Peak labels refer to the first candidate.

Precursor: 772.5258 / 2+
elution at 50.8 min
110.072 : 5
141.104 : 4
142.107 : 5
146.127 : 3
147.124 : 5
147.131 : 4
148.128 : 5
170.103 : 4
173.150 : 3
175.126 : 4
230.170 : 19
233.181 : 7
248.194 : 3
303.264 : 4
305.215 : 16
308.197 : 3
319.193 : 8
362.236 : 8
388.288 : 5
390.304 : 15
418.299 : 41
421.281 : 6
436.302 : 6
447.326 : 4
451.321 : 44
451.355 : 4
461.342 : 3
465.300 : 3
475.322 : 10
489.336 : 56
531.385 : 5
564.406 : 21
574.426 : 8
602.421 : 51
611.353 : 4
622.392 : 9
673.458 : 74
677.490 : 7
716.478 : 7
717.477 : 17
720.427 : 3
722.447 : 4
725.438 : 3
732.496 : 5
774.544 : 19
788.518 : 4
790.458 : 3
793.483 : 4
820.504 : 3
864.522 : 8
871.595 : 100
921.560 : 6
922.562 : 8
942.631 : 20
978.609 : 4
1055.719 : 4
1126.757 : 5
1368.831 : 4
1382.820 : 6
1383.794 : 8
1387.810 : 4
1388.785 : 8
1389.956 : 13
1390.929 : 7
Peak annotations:
y1 +K[+304.2071] 451.321
y2 +I 564.406
y3 +I 677.490
y4 +P 774.544
y5 +P 871.595
y5++ 436.302
y6 +A 942.631
y7 +I 1055.719
y8 +A 1126.757
b1 +[+304.2071]-L 418.299
b2 +A 489.336
b3 +I 602.421
b4 +A 673.458
a1 390.304
a2 461.342
a3 574.426
internal PPI 308.197
internal PPII 421.281
whole tag 305.215
What it could be: {"[+304.2071]-LAIAPPIIK[+304.2071]": "99%"}
Modified residues: a TMTpro tag on the N-terminus and a TMTpro tag on K9; Cleavages seen: 8 of 8; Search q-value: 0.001; Organism: Homo sapiens; Termini: one end was not made by the enzyme; Order not fixed by the main ion series: none

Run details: In terms of species, the sample is from Homo sapiens. Sample details: material: cells; health: childhood B cell precursor acute lymphoblastic leukemia; extract: soluble protein after heat treatment; fraction: 57. Peptides were produced with trypsin as the protease. Instrument: Q Exactive HF; fragmentation: HCD.